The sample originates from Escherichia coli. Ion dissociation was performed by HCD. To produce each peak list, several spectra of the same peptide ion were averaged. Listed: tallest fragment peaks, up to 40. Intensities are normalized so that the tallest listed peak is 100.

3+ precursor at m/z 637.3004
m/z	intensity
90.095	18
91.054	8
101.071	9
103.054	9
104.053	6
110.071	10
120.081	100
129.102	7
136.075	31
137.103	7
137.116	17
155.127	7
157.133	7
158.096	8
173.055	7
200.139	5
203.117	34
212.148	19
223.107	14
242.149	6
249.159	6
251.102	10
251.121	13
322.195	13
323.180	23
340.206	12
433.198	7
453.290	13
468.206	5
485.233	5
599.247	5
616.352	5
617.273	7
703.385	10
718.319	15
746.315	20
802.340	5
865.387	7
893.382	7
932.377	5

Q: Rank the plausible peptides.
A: FMGR(+10)DEFADGASYLQGK(+8)
Probability correct: 99%

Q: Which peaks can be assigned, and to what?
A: 101.071 is imm(Q) | 104.053 is imm(M) | 120.081 is imm(F) | 136.075 is imm(Y) | 137.116 is y1-H2O | 155.127 is y1 | 173.055 is DG internal | 212.148 is y2 | 223.107 is SY-CO internal | 242.149 is LQ internal | 251.102 is SY internal | 251.121 is a2 | 322.195 is y3-H2O | 323.180 is y3-NH3 | 340.206 is y3 | 453.290 is y4 | 468.206 is GR(+10)DE internal | 616.352 is y5 | 617.273 is b5 | 703.385 is y6 | 718.319 is a6 | 746.315 is b6 | 865.387 is a7 | 893.382 is b7

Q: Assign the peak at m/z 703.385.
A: The peak at m/z 703.385 is y6: the last 6 residues (SYLQGK), charge 1+.

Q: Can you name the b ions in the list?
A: b5, b6 and b7.

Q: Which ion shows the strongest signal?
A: At m/z 120.081: imm(F), corresponding to the immonium ion of phenylalanine.